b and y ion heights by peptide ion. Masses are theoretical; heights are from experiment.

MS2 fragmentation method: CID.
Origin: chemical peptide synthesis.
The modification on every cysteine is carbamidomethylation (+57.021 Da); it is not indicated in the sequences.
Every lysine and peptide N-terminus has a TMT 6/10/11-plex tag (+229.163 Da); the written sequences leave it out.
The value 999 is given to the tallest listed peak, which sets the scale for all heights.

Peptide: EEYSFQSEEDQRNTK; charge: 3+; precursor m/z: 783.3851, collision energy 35
m=359.21 i=50 = b1+
m=374.24 i=10 = y4++
m=376.28 i=60 = y1+
m=438.27 i=999 = y5++
m=477.32 i=60 = y2+
m=488.26 i=90 = b2+
m=495.78 i=70 = y6++
m=560.30 i=140 = y7++
m=591.37 i=110 = y3+
m=624.82 i=20 = y8++
m=651.32 i=60 = b3+
m=668.34 i=50 = y9++
m=732.37 i=30 = y10++
m=738.35 i=80 = b4+
m=747.47 i=50 = y4+
m=805.90 i=20 = y11++
m=849.42 i=60 = y12++
m=875.53 i=50 = y5+
m=879.39 i=40 = b12++
m=885.42 i=60 = b5+
m=930.95 i=100 = y13++
m=936.42 i=20 = b13++
m=986.94 i=60 = b14++
m=995.47 i=160 = y14++
m=1013.48 i=80 = b6+
m=1100.51 i=30 = b7+
m=1229.55 i=60 = b8+
m=1335.67 i=10 = y9+
m=1358.59 i=50 = b9+
m=1473.62 i=370 = b10+

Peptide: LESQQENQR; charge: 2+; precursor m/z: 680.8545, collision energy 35
m=303.18 i=40 = y2+
m=337.66 i=10 = y5++
m=343.25 i=420 = b1+
m=401.69 i=20 = y6++
m=417.22 i=609 = y3+
m=445.21 i=20 = y7++
m=472.30 i=979 = b2+
m=509.73 i=10 = y8++
m=546.26 i=110 = y4+
m=559.33 i=240 = b3+
m=674.32 i=150 = y5+
m=687.39 i=230 = b4+
m=802.38 i=160 = y6+
m=815.45 i=430 = b5+
m=889.41 i=999 = y7+
m=944.49 i=919 = b6+
m=1018.45 i=749 = y8+
m=1058.53 i=270 = b7+
m=1186.59 i=320 = b8+

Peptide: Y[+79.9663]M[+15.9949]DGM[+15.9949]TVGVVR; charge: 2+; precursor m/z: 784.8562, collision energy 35
m=274.19 i=40 = y2+
m=373.26 i=20 = y3+
m=430.28 i=150 = y4+
m=473.20 i=50 = b1+
m=529.35 i=70 = y5+
m=620.24 i=20 = b2+
m=630.39 i=80 = y6+
m=735.26 i=999 = b3+
m=777.43 i=90 = y7+
m=834.45 i=789 = y8+
m=939.32 i=40 = b5+
m=949.48 i=10 = y9+
m=1040.37 i=10 = b6+
m=1096.51 i=30 = y10+
m=1139.44 i=30 = b7+
m=1196.46 i=20 = b8+
m=1295.53 i=40 = b9+
m=1394.59 i=80 = b10+

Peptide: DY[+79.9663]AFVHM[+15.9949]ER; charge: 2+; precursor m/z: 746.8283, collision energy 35
m=304.16 i=120 = y2+
m=344.17 i=40 = y5++
m=345.20 i=330 = b1+
m=417.70 i=40 = y6++
m=451.20 i=140 = y3+
m=521.73 i=80 = b6++
m=574.73 i=40 = y8++
m=588.26 i=739 = y4+
m=595.25 i=80 = b7++
m=659.26 i=290 = b3+
m=687.32 i=270 = y5+
m=806.33 i=300 = b4+
m=834.39 i=110 = y6+
m=905.43 i=999 = y7+
m=1042.46 i=340 = b6+
m=1148.46 i=220 = y8+
m=1189.50 i=80 = b7+
m=1318.54 i=230 = b8+

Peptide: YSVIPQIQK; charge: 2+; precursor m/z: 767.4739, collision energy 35
m=376.28 i=70 = y1+
m=393.23 i=80 = b1+
m=421.77 i=10 = y5++
m=480.27 i=110 = b2+
m=504.33 i=100 = y2+
m=579.33 i=390 = b3+
m=617.42 i=60 = y3+
m=692.42 i=779 = b4+
m=745.48 i=30 = y4+
m=842.53 i=999 = y5+
m=917.53 i=40 = b6+
m=955.61 i=170 = y6+
m=1030.61 i=40 = b7+
m=1054.68 i=40 = y7+
m=1141.71 i=110 = y8+
m=1158.67 i=40 = b8+

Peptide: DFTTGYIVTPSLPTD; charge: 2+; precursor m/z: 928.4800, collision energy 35
m=332.15 i=240 = y3+
m=445.23 i=30 = y4+
m=492.27 i=10 = b2+
m=593.31 i=20 = b3+
m=629.31 i=819 = y6+
m=694.36 i=10 = b4+
m=730.36 i=819 = y7+
m=751.38 i=10 = b5+
m=829.43 i=120 = y8+
m=914.45 i=90 = b6+
m=942.51 i=60 = y9+
m=1027.53 i=160 = b7+
m=1126.60 i=889 = b8+
m=1227.65 i=999 = b9+
m=1411.73 i=20 = b11+
m=1524.81 i=410 = b12+

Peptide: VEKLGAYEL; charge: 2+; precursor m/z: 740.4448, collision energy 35
m=329.24 i=40 = b1+
m=458.28 i=60 = b2+
m=464.82 i=90 = b4++
m=493.33 i=160 = b5++
m=528.84 i=330 = b6++
m=610.38 i=470 = b7++
m=665.35 i=10 = y6+
m=674.90 i=999 = b8++
m=815.54 i=30 = b3+
m=928.62 i=30 = b4+
m=985.64 i=20 = b5+
m=1022.61 i=70 = y7+
m=1056.68 i=40 = b6+
m=1151.65 i=70 = y8+
m=1219.75 i=10 = b7+

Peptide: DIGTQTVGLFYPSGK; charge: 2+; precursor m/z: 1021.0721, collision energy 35
m=345.20 i=130 = b1+
m=376.28 i=180 = y1+
m=433.30 i=80 = y2+
m=458.28 i=60 = b2+
m=515.30 i=50 = b3+
m=520.33 i=50 = y3+
m=616.35 i=90 = b4+
m=617.38 i=999 = y4+
m=744.41 i=170 = b5+
m=763.92 i=30 = y12++
m=780.45 i=410 = y5+
m=845.46 i=150 = b6+
m=848.98 i=30 = y14++
m=927.51 i=380 = y6+
m=944.53 i=370 = b7+
m=1001.55 i=80 = b8+
m=1040.60 i=40 = y7+
m=1097.62 i=290 = y8+
m=1114.63 i=180 = b9+
m=1196.69 i=60 = y9+
m=1261.70 i=140 = b10+
m=1297.74 i=40 = y10+
m=1424.76 i=140 = b11+
m=1425.79 i=539 = y11+
m=1583.86 i=30 = y13+
m=1608.85 i=10 = b13+
m=1696.95 i=10 = y14+